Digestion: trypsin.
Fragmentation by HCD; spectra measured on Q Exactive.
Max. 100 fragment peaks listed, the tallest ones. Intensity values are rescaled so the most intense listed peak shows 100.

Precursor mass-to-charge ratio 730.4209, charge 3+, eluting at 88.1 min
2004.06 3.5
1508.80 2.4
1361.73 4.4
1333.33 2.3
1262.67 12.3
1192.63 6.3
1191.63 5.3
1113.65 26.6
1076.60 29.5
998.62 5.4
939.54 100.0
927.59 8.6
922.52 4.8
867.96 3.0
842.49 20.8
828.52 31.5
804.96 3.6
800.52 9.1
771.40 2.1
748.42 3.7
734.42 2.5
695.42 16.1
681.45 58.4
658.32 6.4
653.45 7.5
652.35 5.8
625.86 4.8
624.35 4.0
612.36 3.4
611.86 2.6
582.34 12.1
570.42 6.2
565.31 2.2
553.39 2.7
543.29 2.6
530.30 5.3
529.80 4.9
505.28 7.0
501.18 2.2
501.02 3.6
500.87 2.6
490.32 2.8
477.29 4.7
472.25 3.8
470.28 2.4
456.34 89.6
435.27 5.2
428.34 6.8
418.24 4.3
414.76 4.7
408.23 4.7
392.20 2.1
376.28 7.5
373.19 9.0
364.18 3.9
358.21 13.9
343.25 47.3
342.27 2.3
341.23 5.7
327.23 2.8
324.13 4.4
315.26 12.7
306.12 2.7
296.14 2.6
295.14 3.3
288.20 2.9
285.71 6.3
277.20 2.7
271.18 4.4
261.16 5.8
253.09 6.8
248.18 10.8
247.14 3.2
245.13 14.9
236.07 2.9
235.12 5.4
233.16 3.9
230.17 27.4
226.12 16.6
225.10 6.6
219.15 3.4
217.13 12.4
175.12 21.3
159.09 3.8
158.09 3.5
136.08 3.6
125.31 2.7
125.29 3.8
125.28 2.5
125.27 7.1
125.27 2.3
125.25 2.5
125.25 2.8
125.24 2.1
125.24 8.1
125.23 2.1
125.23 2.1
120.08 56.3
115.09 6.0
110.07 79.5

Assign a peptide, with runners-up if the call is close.
[TMT6plex]-IIPQFVADHPFLFFIR
P(correct): 99%

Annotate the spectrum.
110.07 imm(H), 120.08 imm(F), 158.09 y1-NH3, 175.12 y1, 217.13 internal PF-CO, 219.15 internal FV-CO, 225.10 internal DH-CO, 226.12 internal PQ, 230.17 tag ion, 233.16 internal FL-CO, 235.12 internal HP, 245.13 internal PF, 247.14 internal FV, 253.09 internal DH, 261.16 internal FL, 271.18 y2-NH3, 288.20 y2, 295.14 internal FF, 315.26 a1, 324.13 internal ADH, 343.25 b1, 358.21 internal PFL, 373.19 internal PQF, 408.23 internal FLF, 418.24 y3-NH3, 428.34 a2, 435.27 y3, 456.34 b2, 470.28 y7 2+, 472.25 internal PQFV, 505.28 internal PFLF, 543.29 internal PQFVA, 553.39 b3, 565.31 y4-NH3, 582.34 y4, 625.86 b9 2+, 652.35 internal PFLFF, 653.45 a4, 658.32 internal PQFVAD, 681.45 b4, 695.42 y5, 800.52 a5, 828.52 b5, 842.49 y6, 922.52 y7-NH3, 927.59 b6, 939.54 y7, 998.62 b7, 1076.60 y8, 1113.65 b8, 1191.63 y9, 1192.63 y9 iso1, 1262.67 y10, 1361.73 y11, 1508.80 y12

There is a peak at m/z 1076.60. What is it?
Assignment for m/z 1076.60: y8, i.e. the last 8 residues (HPFLFFIR), charge 1+.

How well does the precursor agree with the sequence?
The error is +0.4 ppm relative to the theoretical m/z of 730.4206.

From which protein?
Leukocyte elastase inhibitor (A0A8C4ZAB6), residues 361 to 376; it is shared, with other genes numbering 3.